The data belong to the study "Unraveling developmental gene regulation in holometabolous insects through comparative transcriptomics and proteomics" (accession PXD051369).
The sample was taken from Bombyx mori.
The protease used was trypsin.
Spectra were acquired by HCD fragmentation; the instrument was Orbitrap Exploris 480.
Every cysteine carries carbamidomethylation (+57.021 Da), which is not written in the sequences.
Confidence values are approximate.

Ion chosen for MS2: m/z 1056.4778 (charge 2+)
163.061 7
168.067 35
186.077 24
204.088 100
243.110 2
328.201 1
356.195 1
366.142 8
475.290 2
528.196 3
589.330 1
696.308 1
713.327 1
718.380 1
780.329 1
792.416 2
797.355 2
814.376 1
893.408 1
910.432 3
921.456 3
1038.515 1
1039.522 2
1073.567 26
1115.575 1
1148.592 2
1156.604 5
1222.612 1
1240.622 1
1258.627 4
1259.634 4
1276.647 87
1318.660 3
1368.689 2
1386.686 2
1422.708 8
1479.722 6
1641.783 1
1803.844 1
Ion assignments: 475.290 is y4; 589.330 is y5; 718.380 is y6; 243.110 is b3; 356.195 is b4; 713.327 is b7; 814.376 is b8; 797.355 is b8-NH3; 910.432 is b9-NH3; 328.201 is a4; 168.067 is ox HexNAc-2H2O; 186.077 is ox HexNAc-H2O; 204.088 is ox HexNAc; 366.142 is ox HexHexNAc; 528.196 is ox Hex2HexNAc; 1073.567 is Y0; 1276.647 is Y1; 1422.708 is Y1+Fuc; 1479.722 is Y2; 1641.783 is Y3; 1803.844 is Y4
Candidate sequences:
* GANIEN[+1038.3751]NTLK: fairly high
Formula: C84H142N16O46 | Bond coverage: 6 of 9 | Neutral mass: 2110.941 Da